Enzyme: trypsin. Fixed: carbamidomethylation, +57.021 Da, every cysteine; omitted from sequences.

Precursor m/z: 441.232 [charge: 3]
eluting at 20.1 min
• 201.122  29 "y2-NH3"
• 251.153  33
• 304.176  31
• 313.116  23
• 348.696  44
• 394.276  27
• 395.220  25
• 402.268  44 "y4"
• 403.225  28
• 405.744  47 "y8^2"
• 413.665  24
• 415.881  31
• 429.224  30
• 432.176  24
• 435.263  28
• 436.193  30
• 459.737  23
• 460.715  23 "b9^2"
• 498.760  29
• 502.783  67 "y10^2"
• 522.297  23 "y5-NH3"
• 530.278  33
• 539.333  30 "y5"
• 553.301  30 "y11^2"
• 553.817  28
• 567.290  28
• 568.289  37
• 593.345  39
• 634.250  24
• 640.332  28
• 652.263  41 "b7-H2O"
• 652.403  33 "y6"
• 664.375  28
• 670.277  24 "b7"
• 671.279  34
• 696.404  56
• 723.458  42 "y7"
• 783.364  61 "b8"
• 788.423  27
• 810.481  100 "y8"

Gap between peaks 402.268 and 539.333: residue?
For a gap of 137.065, the match is histidine (H), with residue mass 137.059.

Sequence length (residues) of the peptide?
Residue count: 13.

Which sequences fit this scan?
DTTGHSALHLAAK (confidence 99%)

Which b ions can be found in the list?
b7, b8 and b9.